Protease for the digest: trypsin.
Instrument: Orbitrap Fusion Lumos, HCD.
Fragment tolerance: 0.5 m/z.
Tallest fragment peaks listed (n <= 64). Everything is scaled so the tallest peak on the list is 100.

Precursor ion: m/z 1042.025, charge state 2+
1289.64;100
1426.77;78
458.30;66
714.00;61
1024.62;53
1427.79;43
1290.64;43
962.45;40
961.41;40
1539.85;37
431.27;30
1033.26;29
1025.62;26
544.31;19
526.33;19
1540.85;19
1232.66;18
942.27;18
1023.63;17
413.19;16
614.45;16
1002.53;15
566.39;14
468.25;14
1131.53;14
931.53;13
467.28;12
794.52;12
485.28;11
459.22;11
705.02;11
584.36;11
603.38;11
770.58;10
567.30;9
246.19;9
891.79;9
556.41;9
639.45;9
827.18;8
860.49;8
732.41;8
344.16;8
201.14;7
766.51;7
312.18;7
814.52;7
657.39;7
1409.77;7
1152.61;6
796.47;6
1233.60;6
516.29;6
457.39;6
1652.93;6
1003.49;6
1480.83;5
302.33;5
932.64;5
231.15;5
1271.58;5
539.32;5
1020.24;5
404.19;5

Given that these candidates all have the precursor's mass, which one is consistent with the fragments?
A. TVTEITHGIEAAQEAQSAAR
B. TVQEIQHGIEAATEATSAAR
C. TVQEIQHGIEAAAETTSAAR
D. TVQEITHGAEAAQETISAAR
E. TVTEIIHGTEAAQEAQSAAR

TVTEIIHGTEAAQEAQSAAR, choice E.

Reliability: 99%
Peak identities: b2 = 201.14 | y2 = 246.19 | b3 = 302.33 | y4 = 404.19 | b4-H2O = 413.19 | b4 = 431.27 | a5 = 516.29 | b5-H2O = 526.33 | b5 = 544.31 | y11^2 = 566.39 | y6 = 603.38 | b6-H2O = 639.45 | b6 = 657.39 | y14-H2O^2 = 705.02 | y14^2 = 714.00 | y7 = 732.41 | a7 = 766.51 | y15^2 = 770.58 | b7 = 794.52 | y16^2 = 827.18 | y8 = 860.49 | y17^2 = 891.79 | y9 = 931.53 | y9+i = 932.64 | y18^2 = 942.27 | y10 = 1002.53 | y10+i = 1003.49 | p-H2O^2 = 1033.26 | y11 = 1131.53 | b11 = 1152.61 | y12 = 1232.66 | y12+i = 1233.60 | y13-H2O = 1271.58 | y13 = 1289.64 | y13+i = 1290.64 | y14-NH3 = 1409.77 | y14 = 1426.77 | y14+i = 1427.79 | b14 = 1480.83 | y15 = 1539.85 | y15+i = 1540.85 | y16 = 1652.93